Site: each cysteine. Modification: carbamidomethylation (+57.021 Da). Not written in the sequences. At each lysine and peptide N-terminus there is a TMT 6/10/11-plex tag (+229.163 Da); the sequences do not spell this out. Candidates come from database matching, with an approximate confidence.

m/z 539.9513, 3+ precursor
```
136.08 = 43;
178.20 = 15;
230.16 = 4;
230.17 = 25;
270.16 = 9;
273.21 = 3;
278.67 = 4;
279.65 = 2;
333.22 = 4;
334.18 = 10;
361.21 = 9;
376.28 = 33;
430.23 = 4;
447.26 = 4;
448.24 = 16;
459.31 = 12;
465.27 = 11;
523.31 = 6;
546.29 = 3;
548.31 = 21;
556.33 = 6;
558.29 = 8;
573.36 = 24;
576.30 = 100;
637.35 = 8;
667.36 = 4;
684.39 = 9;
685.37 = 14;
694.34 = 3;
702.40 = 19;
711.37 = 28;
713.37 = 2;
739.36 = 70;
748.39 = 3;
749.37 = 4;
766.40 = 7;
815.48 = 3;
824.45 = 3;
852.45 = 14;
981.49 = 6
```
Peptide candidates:
- MSQYLENM[Oxidation]K, probability 0.99
Mods: oxidation on M8; Backbone bonds with an ion: 8 of 8; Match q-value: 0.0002; Species: Mus musculus; Order taken from the database: none
Annotation: b3 (576.30) | b4 (739.36) | immonium Y (136.08) | y1 (376.28) | a4 (711.37) | whole tag (230.17) | y3-CH4SO (573.36) | a3 (548.31) | y4-CH4SO (702.40) | b2 (448.24) | b5 (852.45) | y2-CH4SO (459.31) | b1 (361.21) | y3 (637.35) | b3-H2O (558.29) | y4 (766.40) | b6 (981.49) | y2 (523.31) | y4-NH3 (749.37) | b2-H2O (430.23) | a1 (333.22) | a5 (824.45) | y5-CH4SO (815.48) | y4-H2O (748.39)

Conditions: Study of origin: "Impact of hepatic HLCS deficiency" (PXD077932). The sample derives from Mus musculus. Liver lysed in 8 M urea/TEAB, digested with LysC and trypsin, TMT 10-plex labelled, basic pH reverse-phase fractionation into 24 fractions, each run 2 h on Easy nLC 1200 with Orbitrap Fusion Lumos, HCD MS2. Sample conditions: run type: fraction series; material: liver; genotype: Hlcs floxed; time: 24 h fasted; tmt mix: eGFP-injected control and iCre-injected Hlcs liver knockout; fraction: 6. Enzyme used for proteolysis: trypsin. Run on Orbitrap Fusion Lumos, fragmented with HCD.